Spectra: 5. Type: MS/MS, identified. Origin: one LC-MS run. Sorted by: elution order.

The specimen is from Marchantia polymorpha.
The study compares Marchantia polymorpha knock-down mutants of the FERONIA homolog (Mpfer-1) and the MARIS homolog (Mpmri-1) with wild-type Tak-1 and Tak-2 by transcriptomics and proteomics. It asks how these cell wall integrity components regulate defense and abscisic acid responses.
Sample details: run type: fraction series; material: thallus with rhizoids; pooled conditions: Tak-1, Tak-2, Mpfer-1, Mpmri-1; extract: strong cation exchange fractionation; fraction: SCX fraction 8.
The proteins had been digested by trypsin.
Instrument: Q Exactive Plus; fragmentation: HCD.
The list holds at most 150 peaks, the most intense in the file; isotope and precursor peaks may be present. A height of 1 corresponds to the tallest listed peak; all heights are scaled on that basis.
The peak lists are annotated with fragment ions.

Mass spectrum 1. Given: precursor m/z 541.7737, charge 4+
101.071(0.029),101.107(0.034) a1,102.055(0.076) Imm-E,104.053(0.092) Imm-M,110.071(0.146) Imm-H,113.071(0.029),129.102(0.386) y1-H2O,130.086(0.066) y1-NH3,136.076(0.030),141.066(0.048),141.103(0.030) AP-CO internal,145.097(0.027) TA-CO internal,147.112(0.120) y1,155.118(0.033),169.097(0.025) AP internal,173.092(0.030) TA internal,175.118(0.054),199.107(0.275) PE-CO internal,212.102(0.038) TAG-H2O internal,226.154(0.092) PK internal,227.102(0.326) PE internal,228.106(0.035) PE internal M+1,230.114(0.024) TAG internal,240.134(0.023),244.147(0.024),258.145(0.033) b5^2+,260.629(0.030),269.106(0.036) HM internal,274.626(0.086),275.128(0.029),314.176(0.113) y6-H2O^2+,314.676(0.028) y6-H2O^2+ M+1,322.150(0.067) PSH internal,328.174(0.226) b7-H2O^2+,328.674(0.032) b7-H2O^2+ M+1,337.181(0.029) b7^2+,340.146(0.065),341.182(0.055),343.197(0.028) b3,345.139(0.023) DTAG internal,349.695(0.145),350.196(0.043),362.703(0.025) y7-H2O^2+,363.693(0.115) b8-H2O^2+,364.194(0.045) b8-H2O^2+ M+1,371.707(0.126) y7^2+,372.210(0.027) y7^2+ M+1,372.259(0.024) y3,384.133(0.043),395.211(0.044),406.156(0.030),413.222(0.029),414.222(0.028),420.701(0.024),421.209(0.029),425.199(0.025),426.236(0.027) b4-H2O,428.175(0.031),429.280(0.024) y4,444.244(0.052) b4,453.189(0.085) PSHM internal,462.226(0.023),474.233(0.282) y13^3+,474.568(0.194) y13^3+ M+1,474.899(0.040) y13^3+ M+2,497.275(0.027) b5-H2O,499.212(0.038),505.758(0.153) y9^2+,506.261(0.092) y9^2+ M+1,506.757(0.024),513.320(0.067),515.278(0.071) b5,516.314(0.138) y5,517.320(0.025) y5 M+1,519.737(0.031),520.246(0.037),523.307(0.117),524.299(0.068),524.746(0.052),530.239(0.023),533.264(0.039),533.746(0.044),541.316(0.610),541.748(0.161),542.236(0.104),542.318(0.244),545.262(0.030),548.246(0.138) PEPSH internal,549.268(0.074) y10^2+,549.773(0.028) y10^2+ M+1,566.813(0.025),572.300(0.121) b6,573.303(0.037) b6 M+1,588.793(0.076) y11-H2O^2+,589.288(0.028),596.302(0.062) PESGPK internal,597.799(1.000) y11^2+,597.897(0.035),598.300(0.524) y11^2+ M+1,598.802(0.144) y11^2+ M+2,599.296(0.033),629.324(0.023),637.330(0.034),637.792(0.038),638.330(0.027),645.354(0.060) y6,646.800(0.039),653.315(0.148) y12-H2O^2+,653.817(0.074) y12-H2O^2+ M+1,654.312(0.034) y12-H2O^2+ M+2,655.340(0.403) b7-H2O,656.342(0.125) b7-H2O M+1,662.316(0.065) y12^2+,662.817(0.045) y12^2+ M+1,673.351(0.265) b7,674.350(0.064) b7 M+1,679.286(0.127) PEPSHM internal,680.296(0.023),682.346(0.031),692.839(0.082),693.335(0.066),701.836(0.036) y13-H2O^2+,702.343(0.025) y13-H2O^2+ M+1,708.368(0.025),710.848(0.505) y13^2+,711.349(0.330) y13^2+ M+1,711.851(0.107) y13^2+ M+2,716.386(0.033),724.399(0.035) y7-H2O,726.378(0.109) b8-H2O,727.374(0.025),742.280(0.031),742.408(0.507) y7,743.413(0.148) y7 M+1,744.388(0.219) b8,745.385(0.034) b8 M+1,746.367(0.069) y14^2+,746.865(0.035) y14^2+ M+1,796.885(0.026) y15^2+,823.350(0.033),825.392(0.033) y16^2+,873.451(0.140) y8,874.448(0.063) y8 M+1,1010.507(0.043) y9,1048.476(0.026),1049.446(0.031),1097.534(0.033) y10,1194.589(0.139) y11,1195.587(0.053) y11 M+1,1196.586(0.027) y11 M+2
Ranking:
  KVDTAGTAPEPSHMPESGPKK	firm, 99%
Share of listed intensity explained: 75%

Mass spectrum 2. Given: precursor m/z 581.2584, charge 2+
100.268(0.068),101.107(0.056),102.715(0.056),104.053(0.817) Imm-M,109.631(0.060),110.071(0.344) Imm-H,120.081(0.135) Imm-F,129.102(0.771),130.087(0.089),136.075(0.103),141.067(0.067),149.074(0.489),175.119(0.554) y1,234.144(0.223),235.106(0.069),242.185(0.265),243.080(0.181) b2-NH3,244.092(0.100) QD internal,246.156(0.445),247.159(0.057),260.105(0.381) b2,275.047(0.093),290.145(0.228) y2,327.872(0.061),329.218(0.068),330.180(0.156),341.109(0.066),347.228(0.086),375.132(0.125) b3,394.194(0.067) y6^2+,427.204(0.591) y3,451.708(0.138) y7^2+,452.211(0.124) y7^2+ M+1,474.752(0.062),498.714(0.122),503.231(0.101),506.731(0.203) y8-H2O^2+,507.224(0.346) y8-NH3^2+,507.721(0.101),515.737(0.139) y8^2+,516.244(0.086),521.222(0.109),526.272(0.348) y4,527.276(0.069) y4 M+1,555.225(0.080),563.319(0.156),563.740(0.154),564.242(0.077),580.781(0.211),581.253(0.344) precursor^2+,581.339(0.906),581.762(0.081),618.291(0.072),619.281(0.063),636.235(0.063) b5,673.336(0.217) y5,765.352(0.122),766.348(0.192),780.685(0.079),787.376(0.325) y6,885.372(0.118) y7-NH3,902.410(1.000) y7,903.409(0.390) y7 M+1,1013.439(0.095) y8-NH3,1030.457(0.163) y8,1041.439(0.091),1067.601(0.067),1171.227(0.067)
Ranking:
  MQDNFVHDR	firm, 99%
Share of listed intensity explained: 55%

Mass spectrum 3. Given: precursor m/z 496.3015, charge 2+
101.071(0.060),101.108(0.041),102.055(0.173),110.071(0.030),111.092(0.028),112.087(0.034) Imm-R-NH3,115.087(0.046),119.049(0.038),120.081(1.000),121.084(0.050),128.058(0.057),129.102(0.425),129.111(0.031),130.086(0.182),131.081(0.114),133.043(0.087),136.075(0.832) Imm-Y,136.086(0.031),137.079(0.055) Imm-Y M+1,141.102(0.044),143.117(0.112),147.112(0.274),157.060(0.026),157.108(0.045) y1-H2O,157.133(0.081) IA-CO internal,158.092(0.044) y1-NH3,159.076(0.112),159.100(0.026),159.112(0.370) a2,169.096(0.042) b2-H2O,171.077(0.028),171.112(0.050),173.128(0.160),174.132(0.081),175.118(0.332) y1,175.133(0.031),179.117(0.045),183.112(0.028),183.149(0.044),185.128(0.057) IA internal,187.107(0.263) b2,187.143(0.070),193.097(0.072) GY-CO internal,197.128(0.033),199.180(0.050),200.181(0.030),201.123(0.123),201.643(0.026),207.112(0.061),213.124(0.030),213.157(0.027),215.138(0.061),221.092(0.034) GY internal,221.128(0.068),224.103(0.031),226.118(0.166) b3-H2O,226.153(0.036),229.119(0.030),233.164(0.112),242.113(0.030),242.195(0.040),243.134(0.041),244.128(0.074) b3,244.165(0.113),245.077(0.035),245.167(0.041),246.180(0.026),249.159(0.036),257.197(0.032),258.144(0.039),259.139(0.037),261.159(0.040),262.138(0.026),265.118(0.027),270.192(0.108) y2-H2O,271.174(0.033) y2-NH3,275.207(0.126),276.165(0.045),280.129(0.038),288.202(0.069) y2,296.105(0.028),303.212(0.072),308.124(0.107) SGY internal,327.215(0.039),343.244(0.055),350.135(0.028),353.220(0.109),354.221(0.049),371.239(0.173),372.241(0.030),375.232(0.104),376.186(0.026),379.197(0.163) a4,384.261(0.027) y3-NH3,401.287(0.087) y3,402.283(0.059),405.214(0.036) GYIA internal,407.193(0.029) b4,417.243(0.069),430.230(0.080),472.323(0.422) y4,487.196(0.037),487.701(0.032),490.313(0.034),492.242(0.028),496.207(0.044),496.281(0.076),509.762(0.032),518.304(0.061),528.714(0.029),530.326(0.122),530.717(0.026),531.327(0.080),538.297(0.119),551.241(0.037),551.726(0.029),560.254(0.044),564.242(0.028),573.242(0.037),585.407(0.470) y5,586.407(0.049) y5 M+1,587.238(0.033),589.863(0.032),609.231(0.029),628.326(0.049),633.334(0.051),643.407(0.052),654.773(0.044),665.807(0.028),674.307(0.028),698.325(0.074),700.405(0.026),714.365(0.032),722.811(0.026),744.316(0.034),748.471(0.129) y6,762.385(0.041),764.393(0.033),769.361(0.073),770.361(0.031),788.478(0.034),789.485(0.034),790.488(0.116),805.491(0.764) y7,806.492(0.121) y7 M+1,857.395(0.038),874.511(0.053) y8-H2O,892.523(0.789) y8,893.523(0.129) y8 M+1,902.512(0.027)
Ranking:
  VSGYIALLR	firm, 99%
Share of listed intensity explained: 44%
Probably mixed in: FLDVNGAAC(+57.02)YVTR [z=3] - b2 261.16, y2 276.17, y3 375.23, b3 376.19, y4 538.30, y5 698.33, y6 769.36

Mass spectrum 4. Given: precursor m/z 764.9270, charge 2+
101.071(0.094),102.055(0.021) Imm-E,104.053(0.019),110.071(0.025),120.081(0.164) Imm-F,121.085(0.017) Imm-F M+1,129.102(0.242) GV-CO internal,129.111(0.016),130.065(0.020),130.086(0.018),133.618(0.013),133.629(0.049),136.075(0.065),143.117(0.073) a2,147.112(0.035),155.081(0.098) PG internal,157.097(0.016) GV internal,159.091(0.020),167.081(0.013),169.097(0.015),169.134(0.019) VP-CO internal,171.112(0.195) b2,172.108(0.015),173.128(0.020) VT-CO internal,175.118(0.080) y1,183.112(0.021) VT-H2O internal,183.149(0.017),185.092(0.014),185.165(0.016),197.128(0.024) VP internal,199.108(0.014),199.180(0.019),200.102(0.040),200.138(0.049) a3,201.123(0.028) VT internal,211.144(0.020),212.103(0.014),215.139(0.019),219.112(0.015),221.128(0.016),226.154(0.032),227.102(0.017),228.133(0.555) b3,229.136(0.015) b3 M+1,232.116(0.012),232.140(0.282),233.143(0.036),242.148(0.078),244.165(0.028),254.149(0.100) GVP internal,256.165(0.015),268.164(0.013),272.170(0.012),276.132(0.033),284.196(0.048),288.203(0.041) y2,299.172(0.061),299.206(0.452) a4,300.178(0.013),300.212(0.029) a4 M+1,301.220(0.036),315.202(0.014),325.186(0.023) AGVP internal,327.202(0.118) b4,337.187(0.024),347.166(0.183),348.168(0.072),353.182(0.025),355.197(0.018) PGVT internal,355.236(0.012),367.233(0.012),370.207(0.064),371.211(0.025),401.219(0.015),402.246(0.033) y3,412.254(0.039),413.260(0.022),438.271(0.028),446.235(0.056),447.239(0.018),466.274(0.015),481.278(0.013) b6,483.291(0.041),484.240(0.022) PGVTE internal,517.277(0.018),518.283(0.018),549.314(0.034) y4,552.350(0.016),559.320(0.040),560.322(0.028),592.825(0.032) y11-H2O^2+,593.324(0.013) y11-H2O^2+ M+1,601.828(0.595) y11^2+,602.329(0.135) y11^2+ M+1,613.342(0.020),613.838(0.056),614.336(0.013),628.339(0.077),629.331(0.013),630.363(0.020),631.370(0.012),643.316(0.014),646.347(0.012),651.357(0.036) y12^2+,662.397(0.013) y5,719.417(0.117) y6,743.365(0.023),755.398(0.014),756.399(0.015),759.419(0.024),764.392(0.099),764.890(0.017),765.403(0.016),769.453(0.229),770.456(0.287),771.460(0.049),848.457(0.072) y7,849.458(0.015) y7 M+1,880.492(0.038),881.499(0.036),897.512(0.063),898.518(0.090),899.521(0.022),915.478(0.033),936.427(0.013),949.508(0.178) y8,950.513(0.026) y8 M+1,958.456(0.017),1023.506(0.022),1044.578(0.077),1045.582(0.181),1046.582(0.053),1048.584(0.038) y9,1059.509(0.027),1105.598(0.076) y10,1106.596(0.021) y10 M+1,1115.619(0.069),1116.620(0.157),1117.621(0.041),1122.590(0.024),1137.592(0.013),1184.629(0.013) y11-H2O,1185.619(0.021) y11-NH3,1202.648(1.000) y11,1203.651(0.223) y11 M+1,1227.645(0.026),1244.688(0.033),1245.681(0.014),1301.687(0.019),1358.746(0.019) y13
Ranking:
  VAGVPGVTEGLFNLR	firm, 99%
Share of listed intensity explained: 55%

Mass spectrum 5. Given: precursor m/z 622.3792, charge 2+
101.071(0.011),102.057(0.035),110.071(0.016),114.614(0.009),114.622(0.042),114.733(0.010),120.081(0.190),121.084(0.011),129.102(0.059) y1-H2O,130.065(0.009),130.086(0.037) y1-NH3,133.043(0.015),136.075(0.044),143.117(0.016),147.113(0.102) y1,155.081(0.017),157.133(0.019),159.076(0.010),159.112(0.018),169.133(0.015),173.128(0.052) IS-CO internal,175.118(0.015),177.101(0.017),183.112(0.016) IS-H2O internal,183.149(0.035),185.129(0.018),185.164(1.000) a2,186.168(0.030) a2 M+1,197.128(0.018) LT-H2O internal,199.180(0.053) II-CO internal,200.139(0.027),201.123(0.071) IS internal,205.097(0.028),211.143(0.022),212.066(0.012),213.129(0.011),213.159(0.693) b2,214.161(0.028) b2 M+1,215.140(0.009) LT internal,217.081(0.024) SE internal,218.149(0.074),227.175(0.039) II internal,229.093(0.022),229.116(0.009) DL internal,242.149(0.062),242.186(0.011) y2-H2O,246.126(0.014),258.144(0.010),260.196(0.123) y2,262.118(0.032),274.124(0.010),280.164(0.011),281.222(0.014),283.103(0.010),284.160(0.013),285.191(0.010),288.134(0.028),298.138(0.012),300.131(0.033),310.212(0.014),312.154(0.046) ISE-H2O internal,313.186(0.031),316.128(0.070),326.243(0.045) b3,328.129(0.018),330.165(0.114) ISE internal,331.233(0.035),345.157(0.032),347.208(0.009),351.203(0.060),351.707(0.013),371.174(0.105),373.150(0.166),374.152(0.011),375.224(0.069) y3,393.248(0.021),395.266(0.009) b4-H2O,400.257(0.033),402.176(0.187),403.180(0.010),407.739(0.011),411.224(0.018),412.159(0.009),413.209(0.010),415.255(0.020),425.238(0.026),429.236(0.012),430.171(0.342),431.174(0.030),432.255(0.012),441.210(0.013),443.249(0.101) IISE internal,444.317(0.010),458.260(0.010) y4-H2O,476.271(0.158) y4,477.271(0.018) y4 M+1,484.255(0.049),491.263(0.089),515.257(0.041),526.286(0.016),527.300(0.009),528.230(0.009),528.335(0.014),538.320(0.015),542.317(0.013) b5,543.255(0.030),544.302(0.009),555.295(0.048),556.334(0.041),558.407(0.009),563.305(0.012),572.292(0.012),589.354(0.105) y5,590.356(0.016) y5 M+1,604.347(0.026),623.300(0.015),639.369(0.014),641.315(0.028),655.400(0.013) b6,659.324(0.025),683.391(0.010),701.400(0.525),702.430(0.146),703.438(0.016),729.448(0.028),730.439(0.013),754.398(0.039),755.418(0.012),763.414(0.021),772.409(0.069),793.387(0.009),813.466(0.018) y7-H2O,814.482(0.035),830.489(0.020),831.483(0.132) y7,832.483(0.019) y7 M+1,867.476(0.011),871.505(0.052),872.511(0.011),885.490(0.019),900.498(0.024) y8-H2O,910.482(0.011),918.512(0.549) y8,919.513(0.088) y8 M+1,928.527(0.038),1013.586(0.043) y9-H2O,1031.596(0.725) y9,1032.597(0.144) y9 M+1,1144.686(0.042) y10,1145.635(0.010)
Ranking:
  VIISELLTDLK	firm, 99%
Share of listed intensity explained: 55%